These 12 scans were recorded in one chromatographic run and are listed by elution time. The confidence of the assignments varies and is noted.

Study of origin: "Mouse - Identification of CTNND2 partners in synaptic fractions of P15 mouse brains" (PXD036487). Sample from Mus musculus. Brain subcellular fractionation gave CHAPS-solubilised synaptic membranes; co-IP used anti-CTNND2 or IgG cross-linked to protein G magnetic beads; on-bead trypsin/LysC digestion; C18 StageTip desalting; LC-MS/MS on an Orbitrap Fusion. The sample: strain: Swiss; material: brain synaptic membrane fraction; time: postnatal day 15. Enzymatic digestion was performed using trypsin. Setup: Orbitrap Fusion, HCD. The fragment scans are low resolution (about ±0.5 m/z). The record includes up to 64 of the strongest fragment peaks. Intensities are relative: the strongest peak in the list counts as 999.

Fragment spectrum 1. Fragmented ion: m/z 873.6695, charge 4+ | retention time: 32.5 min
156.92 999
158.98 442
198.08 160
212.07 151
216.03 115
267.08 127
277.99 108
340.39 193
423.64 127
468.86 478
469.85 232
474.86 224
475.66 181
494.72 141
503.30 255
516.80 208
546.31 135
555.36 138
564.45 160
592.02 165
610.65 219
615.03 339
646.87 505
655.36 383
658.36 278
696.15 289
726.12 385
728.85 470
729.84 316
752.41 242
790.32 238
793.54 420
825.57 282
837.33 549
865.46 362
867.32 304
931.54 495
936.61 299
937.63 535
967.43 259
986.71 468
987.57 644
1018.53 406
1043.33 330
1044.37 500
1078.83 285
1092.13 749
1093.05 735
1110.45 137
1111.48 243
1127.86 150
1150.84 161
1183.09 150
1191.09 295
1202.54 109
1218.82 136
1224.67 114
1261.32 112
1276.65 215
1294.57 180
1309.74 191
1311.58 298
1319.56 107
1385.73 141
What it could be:
1. EHANIDAQSGSQAPNPSTTISPGKS(+79.97)PPPAKEAAR: 40%
2. EHANIDAQSGSQAPNPSTTIS(+79.97)PGKSPPPAKEAAR: 5%
The peaks do not settle the modification site.
Explained peaks, assuming the first: y21²⁺ 1092.13 | y19-H3PO4²⁺ or y18²⁺ 937.63 | y9²⁺ 468.86 | y19²⁺ 986.71 | y15²⁺ 793.54 | b13²⁺ 655.36 | y9 936.61 | y22-H3PO4²⁺ 1078.83 | y19³⁺ 658.36 | y10-H3PO4²⁺ or b10-H2O²⁺ 503.30 | b13 1309.74 | y22²⁺ 1127.86 | y13 1385.73 | b11 1110.45 | b2 267.08

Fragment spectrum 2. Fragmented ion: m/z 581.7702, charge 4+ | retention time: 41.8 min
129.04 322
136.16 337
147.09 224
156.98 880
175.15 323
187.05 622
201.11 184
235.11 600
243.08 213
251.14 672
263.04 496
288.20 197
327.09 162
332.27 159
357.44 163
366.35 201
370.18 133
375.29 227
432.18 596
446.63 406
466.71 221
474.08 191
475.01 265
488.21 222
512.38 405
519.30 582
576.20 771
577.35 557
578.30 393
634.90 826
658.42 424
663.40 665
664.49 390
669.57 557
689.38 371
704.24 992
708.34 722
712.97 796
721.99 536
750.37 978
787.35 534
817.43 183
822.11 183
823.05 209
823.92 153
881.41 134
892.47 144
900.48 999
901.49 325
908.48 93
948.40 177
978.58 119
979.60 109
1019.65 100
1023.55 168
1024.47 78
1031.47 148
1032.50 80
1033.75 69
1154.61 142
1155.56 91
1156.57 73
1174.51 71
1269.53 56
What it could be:
1. IHDLREQMMNSSMSSGSGSLR with an M+1 precursor: 99%
Bonds covered: 15 of 20
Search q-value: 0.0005
From protein: Disks large homolog 3 (Dlg3, P70175)
Protein's organism: Mus musculus
Explained peaks: y8 750.37 | b10²⁺ 634.90 | b12-H2O²⁺ 712.97 | y6 576.20 | b2 251.14 | y7 663.40 | y4 432.18 | y5 519.30 | b12²⁺ 721.99 | b13²⁺ 787.35 | b8²⁺ 512.38 | y1 175.15 | y3 375.29 | b3 366.35 | y2 288.20 | b14-H2O²⁺ 822.11 | b8 1023.55 | y7²⁺ 332.27 | b7 892.47 | b9 1154.61 | y9 881.41 | b9 13C 1155.56 | b8 13C 1024.47

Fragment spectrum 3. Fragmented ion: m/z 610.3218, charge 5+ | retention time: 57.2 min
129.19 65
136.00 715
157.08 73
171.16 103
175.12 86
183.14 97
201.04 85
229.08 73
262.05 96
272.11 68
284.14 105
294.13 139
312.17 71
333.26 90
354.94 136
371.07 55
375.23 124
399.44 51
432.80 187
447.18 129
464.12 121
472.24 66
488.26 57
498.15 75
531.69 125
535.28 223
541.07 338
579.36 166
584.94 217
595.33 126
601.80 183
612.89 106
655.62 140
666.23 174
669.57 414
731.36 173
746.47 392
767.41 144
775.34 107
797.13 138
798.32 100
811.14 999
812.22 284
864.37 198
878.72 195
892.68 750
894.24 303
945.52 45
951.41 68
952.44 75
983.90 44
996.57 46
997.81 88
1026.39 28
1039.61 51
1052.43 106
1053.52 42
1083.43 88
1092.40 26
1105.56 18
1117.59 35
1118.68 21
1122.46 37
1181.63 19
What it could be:
1. RPPSLVHRPPSLPGEYPLTSPTMAMASR with an M+2 precursor: 99%
Bonds covered: 16 of 27
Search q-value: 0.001
From protein: NHS-like protein 2 (Nhsl2, B1AXH1)
Protein's organism: Mus musculus
Explained peaks: b15²⁺ 811.14 | b16²⁺ 892.68 | imm Y 136.00 | b12²⁺ 669.57 | b14²⁺ 746.47 | b15³⁺ 541.07 | y5 535.28 | y8 864.37 | y8²⁺ 432.80 | y6 666.23 | y7 767.41 | y4-NH3 447.18 | y4 464.12 | b11²⁺ 612.89 | y10 1052.43 | y2 262.05 | y3 333.26 | b18²⁺ 997.81 | y1 175.12 | b14³⁺ 498.15 | y1-H2O 157.08 | y9 951.41 | b8²⁺ 472.24 | a1 129.19 | y10 13C 1053.52

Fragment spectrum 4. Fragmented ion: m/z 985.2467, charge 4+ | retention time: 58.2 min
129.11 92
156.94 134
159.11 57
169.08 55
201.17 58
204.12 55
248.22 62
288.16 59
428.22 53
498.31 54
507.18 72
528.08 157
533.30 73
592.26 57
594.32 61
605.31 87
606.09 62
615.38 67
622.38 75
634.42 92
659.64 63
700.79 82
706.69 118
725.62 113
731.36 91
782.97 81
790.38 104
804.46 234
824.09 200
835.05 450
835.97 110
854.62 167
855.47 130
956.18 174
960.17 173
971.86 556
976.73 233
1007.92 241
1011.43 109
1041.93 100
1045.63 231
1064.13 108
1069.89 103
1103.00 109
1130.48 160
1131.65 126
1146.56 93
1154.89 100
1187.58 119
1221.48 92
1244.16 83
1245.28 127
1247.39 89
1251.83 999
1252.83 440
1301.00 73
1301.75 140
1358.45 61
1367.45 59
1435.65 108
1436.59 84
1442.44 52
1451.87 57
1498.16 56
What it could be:
1. GGKDVSAEAESSSMVPVTTEEAKPVPMPAHIAVTPSTTK with an M+1 precursor: 90%
Bonds covered: 11 of 38
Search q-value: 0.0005
From protein: Rap guanine nucleotide exchange factor 2 (Rapgef2, Q8CHG7)
Protein's organism: Mus musculus
Explained peaks: y24²⁺ 1251.83 | y24³⁺ 835.05 | y8 804.46 | y10²⁺ 528.08 | b13-H2O 1187.58 | y21²⁺ 1103.00 | b15 1435.65 | y30³⁺ 1041.93 | y6 634.42 | y1-H2O 129.11 | b15 13C 1436.59 | b25²⁺ 1244.16 | y5 533.30 | y25²⁺ 1301.00 | b7 615.38 | y2 248.22 | b29²⁺ 1442.44

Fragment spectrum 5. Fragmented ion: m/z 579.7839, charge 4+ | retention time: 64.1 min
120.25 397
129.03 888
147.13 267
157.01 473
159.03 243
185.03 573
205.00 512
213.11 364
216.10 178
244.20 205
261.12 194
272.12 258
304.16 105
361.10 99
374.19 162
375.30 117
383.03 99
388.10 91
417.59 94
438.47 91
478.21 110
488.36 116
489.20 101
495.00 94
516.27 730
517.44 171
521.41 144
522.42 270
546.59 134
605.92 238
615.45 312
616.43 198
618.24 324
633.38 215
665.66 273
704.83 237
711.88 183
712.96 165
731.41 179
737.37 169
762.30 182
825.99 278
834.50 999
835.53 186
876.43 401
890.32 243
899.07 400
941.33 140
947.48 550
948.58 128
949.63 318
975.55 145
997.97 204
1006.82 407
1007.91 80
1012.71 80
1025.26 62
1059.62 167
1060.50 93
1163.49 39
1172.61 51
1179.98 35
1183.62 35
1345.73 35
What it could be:
1. FGVNTENEDHLAKELEDLNK with an M+1 precursor: 99%
Bonds covered: 14 of 19
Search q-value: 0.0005
From protein: Phosphodiesterase (Pde4b, B1AWC9)
Protein's organism: Mus musculus
Explained peaks: y14²⁺ 834.50 | y1-H2O 129.03 | b2 205.00 | y17²⁺ 1006.82 | y15²⁺ 899.07 | imm F 120.25 | y5 618.24 | y16²⁺ 949.63 | y1 147.13 | y16³⁺ 633.38 | y2-NH3 244.20 | y2 261.12 | b7 762.30 | y6 731.41 | y9 1059.62 | y3 374.19 | b3 304.16 | y8²⁺ 495.00 | y9 13C 1060.50 | y10 1172.61

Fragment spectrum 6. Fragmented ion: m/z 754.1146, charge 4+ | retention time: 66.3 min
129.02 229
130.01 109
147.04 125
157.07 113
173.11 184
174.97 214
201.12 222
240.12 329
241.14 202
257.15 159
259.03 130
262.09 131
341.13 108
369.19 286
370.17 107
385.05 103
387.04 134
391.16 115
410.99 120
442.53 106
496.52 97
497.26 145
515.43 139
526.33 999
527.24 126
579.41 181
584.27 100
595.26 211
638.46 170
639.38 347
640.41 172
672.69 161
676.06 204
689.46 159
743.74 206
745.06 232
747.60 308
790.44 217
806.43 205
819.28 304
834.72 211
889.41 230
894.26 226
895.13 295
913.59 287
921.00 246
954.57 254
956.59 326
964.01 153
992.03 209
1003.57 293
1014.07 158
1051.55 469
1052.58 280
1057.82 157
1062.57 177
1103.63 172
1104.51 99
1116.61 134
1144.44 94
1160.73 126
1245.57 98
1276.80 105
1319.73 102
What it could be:
1. EEQQQEEEAAALVQHKLPPYVSSMDR with an M+1 precursor: 90%
Bonds covered: 10 of 25
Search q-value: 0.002
From protein: WD repeat-containing protein 91 (Wdr91, Q7TMQ7)
Protein's organism: Mus musculus
Explained peaks: y9²⁺ 526.33 | y9 1051.55 | y17²⁺ 956.59 | b3-H2O 369.19 | y9 13C 1052.58 | y8 954.57 | y16²⁺ 921.00 | y1 174.97 | y5 595.26 | y18²⁺ 992.03 | b4-H2O 497.26 | b4 515.43 | b3 387.04 | b2 259.03 | y1-H2O 157.07

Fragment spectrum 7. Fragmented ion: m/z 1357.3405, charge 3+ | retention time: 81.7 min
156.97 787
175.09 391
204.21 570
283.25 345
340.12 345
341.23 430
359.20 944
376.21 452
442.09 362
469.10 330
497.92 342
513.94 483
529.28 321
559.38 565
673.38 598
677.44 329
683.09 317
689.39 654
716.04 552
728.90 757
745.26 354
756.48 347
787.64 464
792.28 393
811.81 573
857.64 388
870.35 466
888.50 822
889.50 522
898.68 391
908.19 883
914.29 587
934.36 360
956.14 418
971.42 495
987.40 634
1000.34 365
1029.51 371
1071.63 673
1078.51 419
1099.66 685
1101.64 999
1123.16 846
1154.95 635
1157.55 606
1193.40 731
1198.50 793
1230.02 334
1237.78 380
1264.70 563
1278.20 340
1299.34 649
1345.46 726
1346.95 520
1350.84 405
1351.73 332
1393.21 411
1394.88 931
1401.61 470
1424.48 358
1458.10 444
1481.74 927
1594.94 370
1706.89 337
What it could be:
1. VGQASEVARQTAEESGITNSASSTLLSEYNVTNNSIALR with an M+2 precursor: 60%
2. VGQASEVARQTAEESGITN(+0.98)SASSTLLSEYNVTNNSIALR with an M+1 precursor: 15%
3. VGQASEVARQTAEESGITNSASSTLLSEYN(+0.98)VTNNSIALR with an M+1 precursor: 5%
Either deamidation, or the instrument picked a heavier isotope.
Explained peaks, assuming the first: y10 1101.64 | y3 359.20 | b18²⁺ 908.19 | y8 888.50 | b12 1198.50 | b2 or y1-H2O 156.97 | b14²⁺ 728.90 | y9 987.40 | y6 673.38 | y5 559.38 | y11 1264.70 | y8 13C 889.50 | b10²⁺ 513.94 | y7 787.64 | y3-H2O 341.23 | precursor-H2O³⁺ 1350.84 | y1 175.09 | b17²⁺ 857.64 | y15 1706.89

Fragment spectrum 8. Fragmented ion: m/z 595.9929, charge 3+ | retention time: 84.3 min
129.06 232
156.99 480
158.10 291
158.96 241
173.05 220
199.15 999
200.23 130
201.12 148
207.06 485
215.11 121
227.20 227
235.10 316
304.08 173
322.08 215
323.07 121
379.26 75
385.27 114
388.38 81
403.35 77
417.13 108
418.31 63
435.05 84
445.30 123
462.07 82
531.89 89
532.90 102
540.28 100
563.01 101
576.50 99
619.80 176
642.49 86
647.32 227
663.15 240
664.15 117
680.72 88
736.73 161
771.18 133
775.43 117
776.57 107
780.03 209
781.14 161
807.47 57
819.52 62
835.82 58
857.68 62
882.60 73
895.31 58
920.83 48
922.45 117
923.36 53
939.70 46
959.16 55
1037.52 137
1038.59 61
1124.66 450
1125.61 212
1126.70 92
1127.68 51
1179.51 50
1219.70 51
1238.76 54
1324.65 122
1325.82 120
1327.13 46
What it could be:
1. LISFSLSDFQAMGLKK with an M+1 precursor: 99%
Bonds covered: 10 of 15
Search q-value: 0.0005
From protein: E3 ubiquitin-protein ligase HECW1 (Hecw1, Q8K4P8)
Protein's organism: Mus musculus
Explained peaks: a2 199.15 | y10 1124.66 | y12²⁺ 663.15 | y1-H2O 129.06 | y6 647.32 | b2 227.20 | y10 13C 1125.61 | y14²⁺ 780.03 | y11²⁺ 619.80 | y13²⁺ 736.73 | y9 1037.52 | y4 445.30 | y12 1324.65 | y12 13C 1325.82 | y8 922.45 | y7 775.43 | y10²⁺ 563.01 | y8²⁺ 462.07 | y3 or y7²⁺ 388.38 | y9 13C 1038.59 | y8 13C 923.36 | y11-H2O 1219.70

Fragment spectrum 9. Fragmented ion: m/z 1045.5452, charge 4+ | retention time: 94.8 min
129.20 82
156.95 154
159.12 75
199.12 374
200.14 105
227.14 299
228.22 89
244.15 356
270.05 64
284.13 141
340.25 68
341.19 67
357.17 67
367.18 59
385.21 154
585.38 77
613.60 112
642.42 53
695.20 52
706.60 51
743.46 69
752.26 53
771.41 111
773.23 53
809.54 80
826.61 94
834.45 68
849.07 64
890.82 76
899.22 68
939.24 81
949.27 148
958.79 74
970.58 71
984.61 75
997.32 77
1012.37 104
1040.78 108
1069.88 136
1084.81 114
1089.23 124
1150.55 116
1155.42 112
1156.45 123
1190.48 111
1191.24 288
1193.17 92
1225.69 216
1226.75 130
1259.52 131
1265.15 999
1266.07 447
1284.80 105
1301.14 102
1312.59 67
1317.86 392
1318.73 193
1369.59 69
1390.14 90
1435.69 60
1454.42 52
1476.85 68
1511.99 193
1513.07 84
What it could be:
1. LLGTPTEEQWPAMTKLPDYKPYPMYPATTSLVN(+0.98)VVPK with an M+2 precursor: 50%
2. LLGTPTEEQWPAMTKLPDYKPYPMYPATTSLVNVVPK with an M+3 precursor: 35%
Either deamidation, or the instrument picked a heavier isotope.
From protein: Cyclin-dependent kinase 5 (Cdk5, P49615)
Protein's organism: Mus musculus
Explained peaks, assuming the first: y33³⁺ 1265.15 | y35³⁺ 1317.86 | a2 199.12 | y2 244.15 | b2 227.14 | y21²⁺ 1191.24 | y27²⁺ 1511.99 | b4 385.21 | b3 284.13 | b20²⁺ 1150.55 | y19²⁺ 1084.81 | b10 1155.42 | y15²⁺ 809.54 | imm W 159.12 | b16²⁺ 899.22 | b4-H2O 367.18 | y26-H2O²⁺ 1454.42

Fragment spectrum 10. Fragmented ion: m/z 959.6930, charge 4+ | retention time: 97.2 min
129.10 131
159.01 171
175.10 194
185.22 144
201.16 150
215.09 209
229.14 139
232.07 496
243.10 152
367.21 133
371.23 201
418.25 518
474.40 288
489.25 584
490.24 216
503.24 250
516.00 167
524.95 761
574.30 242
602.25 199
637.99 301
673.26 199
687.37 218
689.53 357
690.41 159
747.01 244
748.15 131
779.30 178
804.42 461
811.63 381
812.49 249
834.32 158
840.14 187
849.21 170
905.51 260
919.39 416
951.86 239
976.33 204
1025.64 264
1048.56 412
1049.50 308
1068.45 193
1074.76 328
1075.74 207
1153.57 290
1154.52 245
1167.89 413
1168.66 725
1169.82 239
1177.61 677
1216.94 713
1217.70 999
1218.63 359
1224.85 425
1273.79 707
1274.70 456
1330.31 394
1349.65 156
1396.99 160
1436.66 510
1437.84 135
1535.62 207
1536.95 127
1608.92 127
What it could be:
1. RRPHSLSITPEAFDS(+79.97)DEELGDILEEDDSLAWGR: 75%
2. RRPHSLSIT(+79.97)PEAFDSDEELGDILEEDDSLAWGR: 10%
The peaks do not settle the modification site.
From protein: Protein bassoon (Bsn, O88737)
Protein's organism: Mus musculus
Explained peaks, assuming the first: b9²⁺ or y9²⁺ 524.95 | b21²⁺ 1216.94 | b22²⁺ 1273.79 | y10 1177.61 | y4 489.25 | y3 418.25 | y2 232.07 | y7 804.42 | b22-H3PO4²⁺ 1224.85 | y8 919.39 | b21-H3PO4²⁺ 1167.89 | y9 or b9 1048.56 | b23²⁺ 1330.31 | y6 689.53 | b18²⁺ 1074.76 | b11²⁺ 637.99 | b8²⁺ 474.40 | b18-H3PO4²⁺ 1025.64 | b13²⁺ 747.01 | y4 13C 490.24 | y2-NH3 215.09 | y5 602.25 | b12²⁺ 673.26 | y1 175.10 | imm W 159.01 | y6 13C 690.41 | b7 834.32 | a1 129.10 | b28-H2O²⁺ 1608.92

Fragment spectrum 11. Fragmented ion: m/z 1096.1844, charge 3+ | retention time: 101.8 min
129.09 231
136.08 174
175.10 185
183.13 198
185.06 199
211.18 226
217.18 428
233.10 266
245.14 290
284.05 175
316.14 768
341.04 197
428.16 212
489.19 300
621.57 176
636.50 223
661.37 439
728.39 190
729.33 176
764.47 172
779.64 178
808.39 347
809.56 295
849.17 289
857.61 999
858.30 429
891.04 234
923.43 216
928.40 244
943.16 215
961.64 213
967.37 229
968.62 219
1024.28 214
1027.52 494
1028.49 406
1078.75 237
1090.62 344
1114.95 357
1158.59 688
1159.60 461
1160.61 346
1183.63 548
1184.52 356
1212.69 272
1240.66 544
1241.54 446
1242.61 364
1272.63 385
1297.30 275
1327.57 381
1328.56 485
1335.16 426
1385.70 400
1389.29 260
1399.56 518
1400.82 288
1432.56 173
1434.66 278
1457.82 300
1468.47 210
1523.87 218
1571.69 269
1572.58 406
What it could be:
1. AFSDAHVEAVMILGEPFAASGPYDFGAGETAR with an M+3 precursor: 99%
Bonds covered: 15 of 31
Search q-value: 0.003
From protein: Atypical kinase COQ8B, mitochondrial (Coq8b, Q566J8)
Protein's organism: Mus musculus
Explained peaks: y17²⁺ 857.61 | b11 1158.59 | y11 1183.63 | y12 1240.66 | b10 1027.52 | y26²⁺ 1328.56 | b11 13C 1159.60 | y12 13C 1241.54 | y7 661.37 | b10 13C 1028.49 | y13 1327.57 | y11 13C 1184.52 | y8 808.39 | b22-H2O²⁺ 1090.62 | b9 928.40 | b4²⁺ 211.18 | b12²⁺ 636.50 | y9 923.43 | b7 728.39 | y1 175.10 | imm Y 136.08 | y28²⁺ 1432.56

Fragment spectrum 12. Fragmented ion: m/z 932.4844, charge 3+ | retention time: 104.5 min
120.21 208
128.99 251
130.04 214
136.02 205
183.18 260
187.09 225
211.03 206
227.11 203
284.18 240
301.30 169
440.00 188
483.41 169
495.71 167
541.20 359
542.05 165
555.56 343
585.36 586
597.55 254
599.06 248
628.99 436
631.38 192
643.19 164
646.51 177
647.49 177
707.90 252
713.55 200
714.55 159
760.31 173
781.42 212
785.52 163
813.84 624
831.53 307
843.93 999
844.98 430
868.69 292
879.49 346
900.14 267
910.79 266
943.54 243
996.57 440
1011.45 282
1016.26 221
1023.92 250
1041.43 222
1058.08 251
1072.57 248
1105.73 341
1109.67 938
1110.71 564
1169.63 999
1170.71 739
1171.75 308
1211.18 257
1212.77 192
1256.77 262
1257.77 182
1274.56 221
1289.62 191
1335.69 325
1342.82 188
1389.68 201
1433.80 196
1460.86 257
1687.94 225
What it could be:
1. PGEGEEGKIVLPEGFSPIQALEELEK: 90%
Bonds covered: 9 of 25
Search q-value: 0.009
From protein: WD repeat-containing protein 81 (Wdr81, Q5ND34)
Protein's organism: Mus musculus
Explained peaks: y15²⁺ 843.93 | y10 1169.63 | b11 1109.67 | y10 13C 1170.71 | b16²⁺ 813.84 | y10²⁺ 585.36 | b11 13C 1110.71 | b10 996.57 | y11²⁺ 628.99 | b9-H2O 879.49 | b11²⁺ 555.56 | b13 1335.69 | y7 831.53 | y11 1256.77 | y13 1460.86 | y9 1072.57 | b3 284.18 | imm F 120.21 | y11 13C 1257.77 | y5 647.49